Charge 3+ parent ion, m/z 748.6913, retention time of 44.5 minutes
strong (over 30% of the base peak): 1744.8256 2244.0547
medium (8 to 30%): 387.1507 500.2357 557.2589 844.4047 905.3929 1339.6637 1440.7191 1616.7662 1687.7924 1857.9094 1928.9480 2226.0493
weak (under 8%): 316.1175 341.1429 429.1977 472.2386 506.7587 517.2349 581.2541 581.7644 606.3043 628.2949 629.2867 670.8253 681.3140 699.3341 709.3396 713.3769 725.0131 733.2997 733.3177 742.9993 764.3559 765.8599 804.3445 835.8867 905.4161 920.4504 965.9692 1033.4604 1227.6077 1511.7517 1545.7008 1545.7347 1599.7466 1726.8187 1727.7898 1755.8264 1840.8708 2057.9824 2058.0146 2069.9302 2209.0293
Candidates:
1) ADEALGAAQK[+57.0215]AQQTADEANER (confidence 0.90)
Modified residues: carbamidomethylation on K10 | Molecular formula: C89H146N30O38 | Theoretical neutral mass: 2243.0414 Da | Precursor error: +4.7 ppm | Matched intensity: 89% | Backbone bonds with an ion: 17 of 20
What each peak is: y16+ (1744.8256); precursor+ (2244.0547); y14+ (1616.7662); y17+ (1857.9094); b4+ (387.1507); y18+ (1928.9480); b5+ (500.2357); y15+ (1687.7924); y15++ (844.4047); b14+ (1440.7191); b13+ (1339.6637); y8+ (905.3929); b6+ (557.2589); a5+ (472.2386); b3+ (316.1175); y7+ (804.3445); b7+ (628.2949); y16-H2O+ (1726.8187); y13+ (1545.7347); y16-NH3+ (1727.7898); b12++ (606.3043); b8+ (699.3341); y6+ (733.3177); DEAL internal (429.1977); y9+ (1033.4604); b15+ (1511.7517); y19+ (2057.9824); y12++ (709.3396); b17+ (1755.8264); y17-H2O++ (920.4504); y14-NH3+ (1599.7466); y17-NH3+ (1840.8708); y9++ (517.2349); y15-NH3++ (835.8867); y10++ (581.2541); b20+ (2069.9302); b10++ (506.7587); y13-H2O++ (764.3559); y20+++ (725.0131); b8-H2O+ (681.3140); b18-NH3++ (905.4161)

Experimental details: Proteins extracted in SDT buffer at 95°C, FASP digestion with trypsin, peptides extracted with formic acid/acetonitrile into PEG-preloaded vials; nanoLC (RSLC, 2-column, 108 min) DDA on timsTOF HT. For digestion, trypsin was used. What were the spectra measured on? timsTOF HT.